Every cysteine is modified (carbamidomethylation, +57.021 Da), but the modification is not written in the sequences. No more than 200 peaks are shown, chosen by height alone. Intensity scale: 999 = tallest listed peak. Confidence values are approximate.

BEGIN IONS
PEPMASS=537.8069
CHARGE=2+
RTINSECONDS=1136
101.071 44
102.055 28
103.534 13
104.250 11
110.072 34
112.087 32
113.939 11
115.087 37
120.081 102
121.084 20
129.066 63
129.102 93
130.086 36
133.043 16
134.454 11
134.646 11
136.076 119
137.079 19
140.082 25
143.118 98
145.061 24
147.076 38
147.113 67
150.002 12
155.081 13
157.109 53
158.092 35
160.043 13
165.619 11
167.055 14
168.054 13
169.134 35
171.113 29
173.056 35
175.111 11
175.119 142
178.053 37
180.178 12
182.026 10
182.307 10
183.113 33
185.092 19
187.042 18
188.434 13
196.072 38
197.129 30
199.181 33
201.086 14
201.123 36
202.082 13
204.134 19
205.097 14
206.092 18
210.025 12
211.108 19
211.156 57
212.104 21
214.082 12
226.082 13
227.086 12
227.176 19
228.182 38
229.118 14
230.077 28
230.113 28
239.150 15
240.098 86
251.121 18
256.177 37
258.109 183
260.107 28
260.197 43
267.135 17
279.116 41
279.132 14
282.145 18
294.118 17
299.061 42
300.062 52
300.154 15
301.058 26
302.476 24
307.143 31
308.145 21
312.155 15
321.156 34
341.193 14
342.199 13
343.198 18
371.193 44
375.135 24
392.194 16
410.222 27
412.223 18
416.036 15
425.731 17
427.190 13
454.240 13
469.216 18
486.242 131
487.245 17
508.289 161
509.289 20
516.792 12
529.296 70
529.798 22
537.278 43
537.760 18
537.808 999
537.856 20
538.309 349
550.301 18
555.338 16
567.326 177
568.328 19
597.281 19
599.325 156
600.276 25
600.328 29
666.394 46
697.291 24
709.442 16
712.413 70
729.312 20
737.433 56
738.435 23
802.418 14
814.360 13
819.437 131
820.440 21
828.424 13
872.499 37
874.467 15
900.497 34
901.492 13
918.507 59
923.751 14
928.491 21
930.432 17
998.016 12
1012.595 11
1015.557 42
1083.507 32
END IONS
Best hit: RVPVDVAYR
P(correct): 0.99
Modifications: none; Formula: C48H79N15O13; Calculated mass: 1073.5982 Da; Precursor error: +1.0 ppm; Share of listed intensity explained: 47%; Bonds covered: 6 of 8; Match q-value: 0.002; Neutral mass: 1073.599 Da; Order not fixed by the main ion series: P3-D5
What each peak is: 537.808 [precursor++] | 538.309 [precursor++ M+1] | 567.326 [b5] | 508.289 [y4] | 175.119 [y1] | 819.437 [y7] | 136.076 [imm. Y] | 529.296 [precursor-NH3++] | 918.507 [y8] | 737.433 [b7] | 157.109 [y1-H2O] | 666.394 [b6] | 228.182 [a2] | 872.499 [a8] | 256.177 [b2] | 158.092 [y1-NH3] | 900.497 [b8] | 321.156 [y2-NH3] | 112.087 [imm. R-NH3] | 410.222 [y7++] | 738.435 [b7 M+1] | 529.798 [precursor-NH3++ M+1] | 820.440 [y7 M+1] | 509.289 [y4 M+1] | 137.079 [imm. Y M+1] | 568.328 [b5 M+1] | 550.301 [b5-NH3] | 709.442 [a7] | 392.194 [y3-NH3] | 312.155 [int PVD] | 239.150 [b2-NH3] | 802.418 [y7-NH3] | 901.492 [b8 M+1]

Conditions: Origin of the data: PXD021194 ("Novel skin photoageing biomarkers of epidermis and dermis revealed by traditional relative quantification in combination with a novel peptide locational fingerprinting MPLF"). The sample was taken from Homo sapiens. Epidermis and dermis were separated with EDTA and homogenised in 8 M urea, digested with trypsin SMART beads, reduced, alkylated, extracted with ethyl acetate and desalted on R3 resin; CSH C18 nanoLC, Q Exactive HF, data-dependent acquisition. Experimental condition: material: skin epidermis. Proteins were subjected to digestion with trypsin. Fragmentation: HCD.